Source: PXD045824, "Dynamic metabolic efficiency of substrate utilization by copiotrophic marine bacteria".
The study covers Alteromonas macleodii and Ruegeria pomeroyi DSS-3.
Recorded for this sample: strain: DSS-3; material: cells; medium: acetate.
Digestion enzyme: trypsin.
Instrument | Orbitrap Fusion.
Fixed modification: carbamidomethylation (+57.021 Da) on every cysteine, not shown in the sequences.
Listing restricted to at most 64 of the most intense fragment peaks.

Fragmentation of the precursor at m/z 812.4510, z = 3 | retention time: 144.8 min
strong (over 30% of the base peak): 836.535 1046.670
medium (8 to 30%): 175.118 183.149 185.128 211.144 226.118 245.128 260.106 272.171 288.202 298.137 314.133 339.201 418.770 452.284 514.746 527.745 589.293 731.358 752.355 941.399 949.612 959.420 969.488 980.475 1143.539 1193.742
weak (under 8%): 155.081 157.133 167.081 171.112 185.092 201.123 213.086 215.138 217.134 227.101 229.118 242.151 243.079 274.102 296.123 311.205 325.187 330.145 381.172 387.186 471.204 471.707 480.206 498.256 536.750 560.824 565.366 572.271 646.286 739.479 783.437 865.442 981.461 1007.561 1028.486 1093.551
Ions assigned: y1 +R 175.118 | y2 +P 272.171 | y7 739.479 | y8 +P 836.535 | y8 2+ 418.770 | y9 +L 949.612 | y10 +P 1046.670 | y11 +F 1193.742 | b2 +MQ 260.106 | b6 646.286 | b9 +PDT 959.420 | b11 +LA 1143.539 | b2-NH3 243.079 | b9-H2O 941.399 | int PG 155.081 | int LA-CO 157.133 | int AV 171.112 | int LP-CO 183.149 | int PD-CO 185.092 | int LA 185.128 | int DL-CO 201.123 | int LP 211.144 | int PD 213.086 | int TL 215.138 | int FP-CO 217.134 | int PGA 226.118 | int DL 229.118 | int GAL 242.151 | int FP 245.128 | int SAD 274.102 | int PDT-H2O 296.123 | int PDT 314.133 | int LPGA 339.201 | int SADL 387.186 | int PGALL 452.284 | int PDTLA 498.256 | int PGALLL 565.366
Best hit: MQSADLPDTLAVFPLPGALLLPR - 99%
Modified residues: none
Chemical formula: C112H183N27O31S
Theoretical neutral mass: 2434.3294 Da
Precursor error: +0.7 ppm
Cleavages seen: 11 of 22
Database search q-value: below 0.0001
Source protein: ATP-dependent protease La domain protein (SPO3422, Q5LMZ0)
Position in protein: 2-24
Species: Ruegeria pomeroyi